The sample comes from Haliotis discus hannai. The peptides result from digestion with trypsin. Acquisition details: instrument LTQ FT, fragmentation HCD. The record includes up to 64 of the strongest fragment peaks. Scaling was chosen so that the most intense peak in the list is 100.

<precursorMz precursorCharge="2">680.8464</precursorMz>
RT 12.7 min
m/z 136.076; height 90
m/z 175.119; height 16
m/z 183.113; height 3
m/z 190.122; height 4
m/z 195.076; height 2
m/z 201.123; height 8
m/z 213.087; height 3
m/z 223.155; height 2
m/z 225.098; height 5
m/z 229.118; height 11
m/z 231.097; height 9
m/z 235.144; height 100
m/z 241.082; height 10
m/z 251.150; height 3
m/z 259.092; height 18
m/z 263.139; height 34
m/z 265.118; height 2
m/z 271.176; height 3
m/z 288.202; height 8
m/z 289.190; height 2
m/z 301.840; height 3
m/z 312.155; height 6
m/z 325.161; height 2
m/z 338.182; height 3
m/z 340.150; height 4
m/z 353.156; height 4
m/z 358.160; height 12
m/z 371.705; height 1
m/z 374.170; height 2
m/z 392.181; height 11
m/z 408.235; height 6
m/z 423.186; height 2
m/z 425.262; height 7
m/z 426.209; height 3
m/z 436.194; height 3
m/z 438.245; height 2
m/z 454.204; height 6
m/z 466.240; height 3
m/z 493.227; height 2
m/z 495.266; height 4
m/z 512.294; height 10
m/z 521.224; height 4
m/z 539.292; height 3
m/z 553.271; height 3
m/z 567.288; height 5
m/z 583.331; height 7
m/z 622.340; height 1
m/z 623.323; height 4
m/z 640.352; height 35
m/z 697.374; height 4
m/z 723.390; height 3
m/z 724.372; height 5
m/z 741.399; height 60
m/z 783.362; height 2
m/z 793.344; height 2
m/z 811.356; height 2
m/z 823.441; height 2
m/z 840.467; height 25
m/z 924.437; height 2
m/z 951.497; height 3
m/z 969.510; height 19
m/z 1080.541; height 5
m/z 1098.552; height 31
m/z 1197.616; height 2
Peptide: YVEEVTGASHIR (confident, 99%)
Modified residues: none
Chemical formula: C59H93N17O20
Calculated monoisotopic mass: 1359.6783 Da
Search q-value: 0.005
Peak labels: 235.144 [a2+] | 136.076 [Imm-Y] | 741.399 [y7+] | 640.352 [y6+] | 263.139 [b2+] | 1098.552 [y10+] | 840.467 [y8+] | 969.510 [y9+] | 259.092 [EE internal] | 175.119 [y1+] | 358.160 [VEE internal] | 229.118 [VE internal] | 392.181 [b3+] | 241.082 [EE-H2O internal] | 512.294 [y4+] | 231.097 [EE-CO internal] | 201.123 [VT internal] | 288.202 [y2+] | 583.331 [y5+] | 425.262 [y3+] | 408.235 [y3-NH3+] | 1080.541 [y10-H2O+] | 724.372 [y7-NH3+] | 225.098 [SH internal] | 340.150 [VEE-H2O internal] | 623.323 [y6-NH3+] | 521.224 [b4+] | 353.156 [GASH internal] | 495.266 [y4-NH3+] | 723.390 [y7-H2O+] | 338.182 [SHI internal] | 951.497 [y9-H2O+] | 183.113 [VT-H2O internal] | 251.150 [HI internal] | 271.176 [y2-NH3+] | 823.441 [y8-NH3+] | 1197.616 [y11+] | 493.227 [a4+] | 223.155 [HI-CO internal] | 374.170 [b3-H2O+] | 622.340 [y6-H2O+]